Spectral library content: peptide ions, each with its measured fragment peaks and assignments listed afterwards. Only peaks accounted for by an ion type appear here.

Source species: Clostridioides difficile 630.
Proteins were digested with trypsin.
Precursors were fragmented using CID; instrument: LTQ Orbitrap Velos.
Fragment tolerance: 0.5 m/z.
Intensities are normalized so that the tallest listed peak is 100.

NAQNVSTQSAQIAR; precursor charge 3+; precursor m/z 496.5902
	359.33 [16] "y3"
	469.43 [75] "y4-H2O"
	487.06 [100] "y4"
	488.01 [25] "y4 isotope"
	527.30 [49] "b5"
	528.31 [8] "b5 isotope"
	614.24 [20] "b6"
	645.40 [34] "y6"
	646.40 [9] "y6 isotope"
Posterior probability: 99%